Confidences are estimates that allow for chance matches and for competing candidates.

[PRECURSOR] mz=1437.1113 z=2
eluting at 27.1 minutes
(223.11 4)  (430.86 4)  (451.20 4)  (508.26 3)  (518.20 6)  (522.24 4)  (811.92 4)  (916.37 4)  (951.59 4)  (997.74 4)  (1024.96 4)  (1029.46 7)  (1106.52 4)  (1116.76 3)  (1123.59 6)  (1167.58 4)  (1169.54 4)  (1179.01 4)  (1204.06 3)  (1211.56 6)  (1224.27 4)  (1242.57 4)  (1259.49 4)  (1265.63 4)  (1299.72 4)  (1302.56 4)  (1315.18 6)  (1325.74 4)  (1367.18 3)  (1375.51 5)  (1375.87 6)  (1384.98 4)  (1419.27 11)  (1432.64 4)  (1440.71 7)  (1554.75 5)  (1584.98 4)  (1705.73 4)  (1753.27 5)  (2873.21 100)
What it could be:
1. VDSTDPWDLEETDQFTNDWAWFR: low, 60%
Measured neutral mass: 2872.208 Da
Fragment assignments:
508.26  y3
518.20  b5
916.37  b8
1029.46  b9
1169.54  y18-H2O(2+)
1242.57  y9
2873.21  precursor

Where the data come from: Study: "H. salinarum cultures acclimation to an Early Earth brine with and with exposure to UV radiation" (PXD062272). The specimen is from Halobacterium salinarum NRC-1. The sample: strain: NRC-1; material: cell envelope extract; extract: cell envelope proteins, tryptic digest. Digest: trypsin. The peptides were measured on maXis.